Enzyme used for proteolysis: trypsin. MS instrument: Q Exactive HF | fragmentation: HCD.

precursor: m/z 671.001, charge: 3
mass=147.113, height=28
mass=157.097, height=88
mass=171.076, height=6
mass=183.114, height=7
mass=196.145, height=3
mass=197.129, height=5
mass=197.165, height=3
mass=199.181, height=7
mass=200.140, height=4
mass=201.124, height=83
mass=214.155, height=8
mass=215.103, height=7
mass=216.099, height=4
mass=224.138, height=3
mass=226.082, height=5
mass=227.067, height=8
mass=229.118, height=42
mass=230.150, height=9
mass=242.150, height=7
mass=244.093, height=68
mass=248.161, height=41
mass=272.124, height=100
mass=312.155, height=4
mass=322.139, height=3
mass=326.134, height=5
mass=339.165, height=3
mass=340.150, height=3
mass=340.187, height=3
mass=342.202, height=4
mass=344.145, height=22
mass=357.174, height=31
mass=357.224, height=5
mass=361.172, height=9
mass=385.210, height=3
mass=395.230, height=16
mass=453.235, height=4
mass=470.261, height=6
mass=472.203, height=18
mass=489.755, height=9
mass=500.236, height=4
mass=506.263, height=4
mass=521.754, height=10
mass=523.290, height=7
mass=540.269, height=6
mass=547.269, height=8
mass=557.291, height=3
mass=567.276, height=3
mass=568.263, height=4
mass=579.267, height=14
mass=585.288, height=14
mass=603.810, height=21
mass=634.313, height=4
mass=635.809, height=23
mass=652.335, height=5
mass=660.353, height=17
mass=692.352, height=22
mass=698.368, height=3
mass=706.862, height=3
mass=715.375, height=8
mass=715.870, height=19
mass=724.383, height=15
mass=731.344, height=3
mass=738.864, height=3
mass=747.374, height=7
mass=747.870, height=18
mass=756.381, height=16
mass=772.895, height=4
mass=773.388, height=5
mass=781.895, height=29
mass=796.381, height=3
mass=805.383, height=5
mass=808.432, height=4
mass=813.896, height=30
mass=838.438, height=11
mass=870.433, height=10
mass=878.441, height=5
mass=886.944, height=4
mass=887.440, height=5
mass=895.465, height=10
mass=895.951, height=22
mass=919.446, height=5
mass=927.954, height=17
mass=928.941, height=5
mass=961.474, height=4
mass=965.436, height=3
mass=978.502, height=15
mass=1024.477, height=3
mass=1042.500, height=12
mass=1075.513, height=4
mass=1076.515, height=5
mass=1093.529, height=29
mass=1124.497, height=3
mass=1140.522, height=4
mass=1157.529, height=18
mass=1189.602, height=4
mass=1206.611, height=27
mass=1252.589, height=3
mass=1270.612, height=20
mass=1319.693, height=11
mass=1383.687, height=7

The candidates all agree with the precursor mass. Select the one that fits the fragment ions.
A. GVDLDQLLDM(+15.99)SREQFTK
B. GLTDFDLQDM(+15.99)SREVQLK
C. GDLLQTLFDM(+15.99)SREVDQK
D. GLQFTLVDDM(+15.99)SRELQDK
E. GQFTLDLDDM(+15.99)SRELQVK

The peptide is GVDLDQLLDM(+15.99)SREQFTK (A). b and y ions matched to peaks: 23 for A, 2 for B, 1 for C, 1 for D and 1 for E.

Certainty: confident, 99%
Peak labels:
* 147.113 = y1
* 248.161 = y2
* 395.230 = y3
* 523.290 = y4
* 652.335 = y5
* 808.432 = y6
* 895.465 = y7
* 1042.500 = y8
* 521.754 = y8 2+
* 1157.529 = y9
* 579.267 = y9 2+
* 1270.612 = y10
* 635.809 = y10 2+
* 1383.687 = y11
* 692.352 = y11 2+
* 756.381 = y12 2+
* 813.896 = y13 2+
* 870.433 = y14 2+
* 927.954 = y15 2+
* 157.097 = b2
* 272.124 = b3
* 385.210 = b4
* 500.236 = b5
* 230.150 = y2-H2O
* 506.263 = y4-NH3
* 878.441 = y7-NH3
* 978.502 = y8-CH4SO
* 489.755 = y8-CH4SO 2+
* 1093.529 = y9-CH4SO
* 547.269 = y9-CH4SO 2+
* 1206.611 = y10-CH4SO
* 603.810 = y10-CH4SO 2+
* 1319.693 = y11-CH4SO
* 660.353 = y11-CH4SO 2+
* 724.383 = y12-CH4SO 2+
* 747.374 = y12-H2O 2+
* 747.870 = y12-NH3 2+
* 781.895 = y13-CH4SO 2+
* 805.383 = y13-NH3 2+
* 838.438 = y14-CH4SO 2+
* 895.951 = y15-CH4SO 2+
* 201.124 = int(DL-CO)
* 214.155 = int(QL-CO)
* 215.103 = int(VD)
* 216.099 = int(DQ-CO)
* 229.118 = int(DL)
* 242.150 = int(QL)
* 244.093 = int(DQ)
* 342.202 = int(LLD)
* 344.145 = int(DLD)
* 357.174 = int(LDQ)
* 470.261 = int(LDQL)
* 472.203 = int(DLDQ)